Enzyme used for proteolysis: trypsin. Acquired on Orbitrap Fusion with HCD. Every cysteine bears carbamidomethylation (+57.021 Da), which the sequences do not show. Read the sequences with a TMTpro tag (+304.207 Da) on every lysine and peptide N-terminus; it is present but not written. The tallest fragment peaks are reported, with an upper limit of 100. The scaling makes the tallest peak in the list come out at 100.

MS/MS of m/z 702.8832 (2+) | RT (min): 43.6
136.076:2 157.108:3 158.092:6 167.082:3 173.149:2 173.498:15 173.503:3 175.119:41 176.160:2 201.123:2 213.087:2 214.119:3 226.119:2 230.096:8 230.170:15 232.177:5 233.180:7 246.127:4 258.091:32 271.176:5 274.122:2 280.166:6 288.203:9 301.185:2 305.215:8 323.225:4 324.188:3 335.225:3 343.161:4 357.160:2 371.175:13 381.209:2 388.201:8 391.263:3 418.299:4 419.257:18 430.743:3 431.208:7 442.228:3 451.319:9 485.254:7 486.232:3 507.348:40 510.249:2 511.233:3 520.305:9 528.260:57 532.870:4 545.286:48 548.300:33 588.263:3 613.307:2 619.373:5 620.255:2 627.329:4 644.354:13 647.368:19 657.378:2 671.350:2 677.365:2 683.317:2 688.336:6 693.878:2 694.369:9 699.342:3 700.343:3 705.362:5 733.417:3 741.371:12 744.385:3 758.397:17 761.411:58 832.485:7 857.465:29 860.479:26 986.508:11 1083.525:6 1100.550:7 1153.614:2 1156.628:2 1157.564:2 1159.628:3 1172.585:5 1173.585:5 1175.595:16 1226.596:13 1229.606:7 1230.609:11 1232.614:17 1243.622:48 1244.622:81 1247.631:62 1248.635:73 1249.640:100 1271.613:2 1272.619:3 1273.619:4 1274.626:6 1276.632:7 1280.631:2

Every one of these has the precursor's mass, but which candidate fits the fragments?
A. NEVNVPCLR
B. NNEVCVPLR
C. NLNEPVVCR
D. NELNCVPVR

The answer is A.

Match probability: 99%
Fragment ions:
* 761.411 = b(4)
* 528.260 = y(4)-NH3
* 545.286 = y(4)
* 175.119 = y(1)
* 548.300 = b(2)
* 857.465 = y(7)
* 860.479 = b(5)
* 647.368 = b(3)
* 419.257 = b(1)
* 758.397 = y(6)
* 371.175 = internal PCL
* 644.354 = y(5)
* 741.371 = y(6)-NH3
* 986.508 = y(8)
* 288.203 = y(2)
* 520.305 = a(2)
* 694.369 = precursor-NH3++
* 305.215 = cleaved tag
* 832.485 = a(5)
* 431.208 = y(3)-NH3
* 158.092 = y(1)-NH3
* 271.176 = y(2)-NH3
* 619.373 = a(3)
* 343.161 = internal EVN
* 627.329 = y(5)-NH3
* 733.417 = a(4)
* 391.263 = a(1)
* 442.228 = internal EVNV
* 157.108 = y(1)-H2O
* 744.385 = b(4)-NH3
* 357.160 = internal VPC
* 693.878 = precursor-H2O++